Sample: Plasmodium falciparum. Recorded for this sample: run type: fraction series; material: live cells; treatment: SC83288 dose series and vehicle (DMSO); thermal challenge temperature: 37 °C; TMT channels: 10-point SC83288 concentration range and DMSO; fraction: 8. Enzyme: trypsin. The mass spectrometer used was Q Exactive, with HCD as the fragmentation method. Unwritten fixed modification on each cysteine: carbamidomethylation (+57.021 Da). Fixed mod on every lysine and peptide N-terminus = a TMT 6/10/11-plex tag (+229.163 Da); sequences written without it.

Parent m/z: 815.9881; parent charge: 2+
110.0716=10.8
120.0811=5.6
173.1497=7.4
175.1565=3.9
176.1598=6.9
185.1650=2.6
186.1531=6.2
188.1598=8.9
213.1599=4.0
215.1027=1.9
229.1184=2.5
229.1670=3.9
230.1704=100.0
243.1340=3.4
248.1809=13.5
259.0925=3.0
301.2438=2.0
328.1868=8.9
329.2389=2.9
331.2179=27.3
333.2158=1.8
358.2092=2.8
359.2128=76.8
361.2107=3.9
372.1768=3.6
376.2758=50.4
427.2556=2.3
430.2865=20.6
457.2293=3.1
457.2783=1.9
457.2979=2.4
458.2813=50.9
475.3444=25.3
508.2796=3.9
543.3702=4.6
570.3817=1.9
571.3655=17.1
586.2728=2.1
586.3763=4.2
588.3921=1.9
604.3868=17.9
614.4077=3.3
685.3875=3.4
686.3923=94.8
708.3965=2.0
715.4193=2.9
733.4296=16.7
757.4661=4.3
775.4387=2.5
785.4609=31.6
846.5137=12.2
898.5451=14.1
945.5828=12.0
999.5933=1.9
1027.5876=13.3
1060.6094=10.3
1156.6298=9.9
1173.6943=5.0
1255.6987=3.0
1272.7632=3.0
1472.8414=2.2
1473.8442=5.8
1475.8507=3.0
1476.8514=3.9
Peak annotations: 376.2758: y1 | 475.3444: y2 | 604.3868: y3 | 733.4296: y4 | 846.5137: y5 | 945.5828: y6 | 1060.6094: y7 | 1173.6943: y8 | 1272.7632: y9 | 359.2128: b1 | 458.2813: b2 | 571.3655: b3 | 686.3923: b4 | 785.4609: b5 | 898.5451: b6 | 1027.5876: b7 | 1156.6298: b8 | 1255.6987: b9 | 586.3763: y3-H2O | 715.4193: y4-H2O | 331.2179: a1 | 430.2865: a2 | 543.3702: a3 | 757.4661: a5 | 999.5933: a7 | 185.1650: VI-CO internal | 213.1599: VI internal | 215.1027: DV internal | 229.1184: ID internal | 243.1340: IE internal | 259.0925: EE internal | 328.1868: VID internal | 372.1768: IEE internal | 427.2556: VIDV internal | 457.2293: DVIE internal | 230.1704: cleaved tag
Rank 1: EVIDVIEEVK
Certainty: high, 99%
Modified residues: only the fixed ones
Formula: C68[13C]8H129N13[15N]2O23
Calculated mass: 1629.9595 Da
Precursor mass error: +1.3 ppm
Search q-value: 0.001
From protein: Circumsporozoite protein (LSA-3, Q9U0P0)
Neutral mass: 1629.962 Da
Order not fixed by the main ion series: none